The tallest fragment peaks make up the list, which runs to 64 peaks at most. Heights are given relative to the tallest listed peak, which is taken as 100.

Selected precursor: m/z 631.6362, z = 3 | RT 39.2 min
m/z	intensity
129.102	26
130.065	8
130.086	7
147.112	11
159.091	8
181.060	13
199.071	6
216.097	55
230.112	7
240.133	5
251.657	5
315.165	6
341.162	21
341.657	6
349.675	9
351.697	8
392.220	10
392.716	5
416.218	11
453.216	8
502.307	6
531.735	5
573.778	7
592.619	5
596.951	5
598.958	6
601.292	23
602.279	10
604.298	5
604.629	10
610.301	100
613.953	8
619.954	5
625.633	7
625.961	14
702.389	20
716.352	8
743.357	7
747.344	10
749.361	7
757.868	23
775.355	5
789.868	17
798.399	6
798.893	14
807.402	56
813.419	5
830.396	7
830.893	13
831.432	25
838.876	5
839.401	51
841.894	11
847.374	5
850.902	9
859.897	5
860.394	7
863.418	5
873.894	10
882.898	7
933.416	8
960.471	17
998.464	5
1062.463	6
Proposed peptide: SQVM(+15.99)REWEEAERQAK
Assignment confidence: very high
Modifications: oxidation on M4 | Molecular formula: C78H125N25O28S | Error: +1.1 ppm | Matched intensity: 68% | From protein: Amyloid-beta precursor protein (APP, P05067) | Organism: Homo sapiens
What each peak is:
129.102,y1-18
130.086,y1-17
147.112,y1
159.091,Imm-W
199.071,b2-17
216.097,b2
251.657,y4^2+
315.165,b3
351.697,y6^2+
416.218,y7^2+
502.307,y4
531.735,b8^2+
573.778,y9^2+
610.301,precursor-64^3+
625.633,precursor-18^3+
625.961,precursor-17^3+
702.389,y6
716.352,y11^2+
747.344,b6
757.868,y12-64^2+
789.868,y12^2+
807.402,y13-64^2+
813.419,y7-18
830.396,y13-18^2+
830.893,y13-17^2+
831.432,y7
839.401,y13^2+
873.894,b14^2+
933.416,b7
960.471,y8
998.464,b8-64
1062.463,b8

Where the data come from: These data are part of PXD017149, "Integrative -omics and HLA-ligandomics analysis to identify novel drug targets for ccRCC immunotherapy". The sample under study is from Homo sapiens. Conditions of this sample: material: tumor tissue; clinical group: clear cell renal cell carcinoma; extract: HLA class II peptides (Tü39 and L243 immunoprecipitation). These peptides were analyzed without prior protease digestion. For these measurements the instrument was LTQ Orbitrap and fragmentation was done by HCD.